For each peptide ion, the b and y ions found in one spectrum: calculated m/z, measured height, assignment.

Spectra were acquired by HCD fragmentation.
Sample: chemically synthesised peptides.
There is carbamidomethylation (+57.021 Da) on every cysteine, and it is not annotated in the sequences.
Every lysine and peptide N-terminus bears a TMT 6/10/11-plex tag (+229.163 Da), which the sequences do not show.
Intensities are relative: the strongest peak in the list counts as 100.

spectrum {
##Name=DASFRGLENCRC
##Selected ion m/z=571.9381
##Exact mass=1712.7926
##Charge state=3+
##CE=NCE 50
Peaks
179.048=40 "y(1)"
335.150=24 "y(2)"
345.197=100 "b(1)"
403.722=16 "b(5)^2"
416.234=74 "b(2)"
432.232=13 "b(6)^2"
488.774=8 "b(7)^2"
495.180=10 "y(3)"
503.266=88 "b(3)"
553.296=18 "b(8)^2"
609.223=18 "y(4)"
610.317=10 "b(9)^2"
650.335=14 "b(4)"
685.309=5 "y(11)^2"
690.332=4 "b(10)^2"
738.266=10 "y(5)"
851.350=5 "y(6)"
908.371=14 "y(7)"
}

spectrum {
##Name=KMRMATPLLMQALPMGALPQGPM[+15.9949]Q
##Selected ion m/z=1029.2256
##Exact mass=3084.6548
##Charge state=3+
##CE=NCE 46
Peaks
147.076=30 "y(1)"
294.112=41 "y(2)"
391.165=55 "y(3)"
437.788=7 "b(3)^2"
448.186=29 "y(4)"
503.309=3 "b(4)^2"
538.827=2 "b(5)^2"
587.428=15 "b(1)"
589.351=17 "b(6)^2"
637.878=15 "b(7)^2"
673.297=11 "y(6)"
694.420=100 "b(8)^2"
718.469=6 "b(2)"
750.962=93 "b(9)^2"
816.482=43 "b(10)^2"
874.570=2 "b(3)"
880.511=53 "b(11)^2"
916.030=16 "b(12)^2"
1076.647=2 "b(5)"
1177.695=4 "b(6)"
1387.832=6 "b(8)"
1500.916=4 "b(9)"
1631.956=4 "b(10)"
}

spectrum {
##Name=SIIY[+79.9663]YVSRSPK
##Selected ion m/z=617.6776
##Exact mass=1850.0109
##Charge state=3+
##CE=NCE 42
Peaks
237.168=19 "y(2)^2"
317.202=60 "b(1)"
358.734=8 "y(4)^2"
376.276=94 "y(1)"
402.250=36 "y(5)^2"
430.286=58 "b(2)"
451.785=7 "y(6)^2"
473.328=100 "y(2)"
533.316=9 "y(7)^2"
543.370=88 "b(3)"
560.361=51 "y(3)"
646.336=13 "b(8)^2"
654.831=9 "y(8)^2"
689.852=5 "b(9)^2"
711.373=12 "y(9)^2"
767.915=12 "y(10)^2"
786.400=51 "b(4)"
803.494=11 "y(5)"
902.562=6 "y(6)"
949.463=33 "b(5)"
1048.532=11 "b(6)"
1308.655=5 "y(8)"
}

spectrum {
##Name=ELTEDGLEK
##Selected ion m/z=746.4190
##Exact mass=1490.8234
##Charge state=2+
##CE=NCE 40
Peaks
359.213=100 "b(1)"
376.276=60 "y(1)"
472.297=40 "b(2)"
505.318=29 "y(2)"
573.345=23 "b(3)"
618.402=8 "y(3)"
675.424=76 "y(4)"
702.387=20 "b(4)"
790.451=20 "y(5)"
817.414=68 "b(5)"
874.436=28 "b(6)"
919.493=12 "y(6)"
987.520=17 "b(7)"
1020.541=17 "y(7)"
1116.562=15 "b(8)"
1133.625=13 "y(8)"
}

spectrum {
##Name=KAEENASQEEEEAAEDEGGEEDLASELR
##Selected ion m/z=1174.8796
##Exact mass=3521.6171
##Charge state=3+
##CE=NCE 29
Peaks
175.119=4 "y(1)"
288.203=8 "y(2)"
394.258=2 "b(3)^2"
417.246=3 "y(3)"
458.779=3 "b(4)^2"
504.278=8 "y(4)"
515.800=5 "b(5)^2"
551.319=6 "b(6)^2"
575.315=8 "y(5)"
587.428=3 "b(1)"
594.835=7 "b(7)^2"
658.465=2 "b(2)"
658.864=12 "b(8)^2"
688.399=15 "y(6)"
723.385=28 "b(9)^2"
787.508=3 "b(3)"
787.907=25 "b(10)^2"
803.426=7 "y(7)"
852.428=31 "b(11)^2"
916.949=50 "b(12)^2"
932.468=9 "y(8)"
952.468=40 "b(13)^2"
987.986=20 "b(14)^2"
1030.593=5 "b(5)"
1052.508=12 "b(15)^2"
1061.511=4 "y(9)"
1101.630=6 "b(6)"
1110.021=22 "b(16)^2"
1118.532=8 "y(10)"
1175.554=100 "y(11)"
1188.662=5 "b(7)"
1203.053=3 "b(18)^2"
1231.564=2 "b(19)^2"
1296.085=3 "b(20)^2"
1304.596=17 "y(12)"
1316.721=4 "b(8)"
1360.607=3 "b(21)^2"
1418.120=4 "b(22)^2"
1419.623=19 "y(13)"
1445.764=4 "b(9)"
1474.662=2 "b(23)^2"
1510.181=2 "b(24)^2"
1548.666=18 "y(14)"
1574.806=3 "b(10)"
1619.703=18 "y(15)"
1674.760=2 "b(27)^2"
1690.740=9 "y(16)"
1703.849=2 "b(11)"
1819.783=4 "y(17)"
1832.891=2 "b(12)"
1948.825=3 "y(18)"
}

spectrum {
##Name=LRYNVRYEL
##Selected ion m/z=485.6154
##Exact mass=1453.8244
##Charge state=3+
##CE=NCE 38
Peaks
132.102=100 "y(1)"
250.181=79 "b(2)^2"
261.145=4 "y(2)"
331.713=8 "b(3)^2"
343.254=54 "b(1)"
388.734=62 "b(4)^2"
438.269=75 "b(5)^2"
556.796=25 "y(8)^2"
580.309=33 "y(4)"
679.377=42 "y(5)"
793.420=38 "y(6)"
875.530=4 "b(5)"
956.484=25 "y(7)"
}